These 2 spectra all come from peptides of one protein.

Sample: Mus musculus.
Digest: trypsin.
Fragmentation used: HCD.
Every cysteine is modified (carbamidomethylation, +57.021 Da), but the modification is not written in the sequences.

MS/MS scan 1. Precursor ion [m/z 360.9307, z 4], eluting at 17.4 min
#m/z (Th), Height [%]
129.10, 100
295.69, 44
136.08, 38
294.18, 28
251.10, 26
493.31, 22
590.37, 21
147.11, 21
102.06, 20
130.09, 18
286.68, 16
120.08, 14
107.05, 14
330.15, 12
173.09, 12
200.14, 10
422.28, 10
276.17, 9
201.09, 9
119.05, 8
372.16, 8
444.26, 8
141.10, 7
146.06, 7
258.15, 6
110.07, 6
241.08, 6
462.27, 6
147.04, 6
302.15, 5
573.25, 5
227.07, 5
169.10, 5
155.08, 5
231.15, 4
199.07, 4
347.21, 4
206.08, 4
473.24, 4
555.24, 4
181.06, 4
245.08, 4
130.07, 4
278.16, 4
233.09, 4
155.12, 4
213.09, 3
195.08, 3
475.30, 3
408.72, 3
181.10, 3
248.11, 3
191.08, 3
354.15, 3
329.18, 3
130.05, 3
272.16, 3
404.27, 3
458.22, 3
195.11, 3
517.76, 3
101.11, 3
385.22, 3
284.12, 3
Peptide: DYKAEEDPAKFK (99%)
Ions assigned:
| m/z | ion |
|---|---|
| 101.11 | imm(K) |
| 102.06 | imm(E) |
| 120.08 | imm(F) |
| 129.10 | y1-H2O |
| 130.09 | y1-NH3 |
| 136.08 | imm(Y) |
| 147.11 | y1 |
| 251.10 | a2 |
| 276.17 | y2-H2O |
| 284.12 | internal DPA |
| 294.18 | y2 |
| 295.69 | y5²⁺ |
| 329.18 | internal KAE |
| 347.21 | internal AKF |
| 404.27 | y3-H2O |
| 408.72 | y7-H2O²⁺ |
| 422.28 | y3 |
| 444.26 | internal PAKF |
| 458.22 | internal KAEE |
| 473.24 | y8-H2O²⁺ |
| 475.30 | y4-H2O |
| 493.31 | y4 |
| 517.76 | y9²⁺ |
| 590.37 | y5 |

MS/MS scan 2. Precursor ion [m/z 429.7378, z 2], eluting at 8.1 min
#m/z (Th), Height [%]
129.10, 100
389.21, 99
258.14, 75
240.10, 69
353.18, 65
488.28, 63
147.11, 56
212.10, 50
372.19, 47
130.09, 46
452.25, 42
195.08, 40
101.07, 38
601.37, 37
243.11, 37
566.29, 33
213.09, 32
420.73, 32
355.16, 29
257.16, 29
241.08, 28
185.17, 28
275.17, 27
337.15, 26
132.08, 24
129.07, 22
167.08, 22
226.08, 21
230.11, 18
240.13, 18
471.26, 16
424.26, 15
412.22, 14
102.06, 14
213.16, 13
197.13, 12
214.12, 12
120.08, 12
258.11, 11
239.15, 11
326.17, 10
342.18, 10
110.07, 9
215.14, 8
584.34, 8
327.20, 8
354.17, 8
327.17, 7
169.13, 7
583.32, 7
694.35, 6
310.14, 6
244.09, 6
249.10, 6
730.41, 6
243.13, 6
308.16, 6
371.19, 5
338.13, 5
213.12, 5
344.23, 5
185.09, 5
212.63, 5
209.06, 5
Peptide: QELVNQK (99%)
Ions assigned:
| m/z | ion |
|---|---|
| 101.07 | a1 |
| 102.06 | imm(E) |
| 129.10 | y1-H2O |
| 130.09 | y1-NH3 |
| 147.11 | y1 |
| 185.17 | internal LV-CO |
| 213.16 | internal LV |
| 214.12 | internal VN |
| 215.14 | internal EL-CO |
| 230.11 | a2 |
| 240.10 | b2-H2O |
| 241.08 | b2-NH3 |
| 243.11 | internal NQ |
| 243.13 | internal EL |
| 257.16 | y2-H2O |
| 258.11 | b2 |
| 258.14 | y2-NH3 |
| 275.17 | y2 |
| 327.20 | internal LVN |
| 342.18 | internal VNQ |
| 353.18 | b3-H2O |
| 354.17 | b3-NH3 |
| 371.19 | b3 |
| 372.19 | y3-NH3 |
| 389.21 | y3 |
| 420.73 | p-H2O²⁺ |
| 452.25 | b4-H2O |
| 471.26 | y4-NH3 |
| 488.28 | y4 |
| 566.29 | b5-H2O |
| 584.34 | y5-NH3 |
| 601.37 | y5 |
| 694.35 | b6-H2O |
| 730.41 | y6 |

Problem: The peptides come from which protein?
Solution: Phosphatidylinositol transfer protein alpha isoform (Pitpna, P53810).

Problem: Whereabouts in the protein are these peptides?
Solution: DYKAEEDPAKFK (154-165), QELVNQK (180-186).

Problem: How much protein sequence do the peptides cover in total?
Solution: A total of 19 of 271 residues (7%).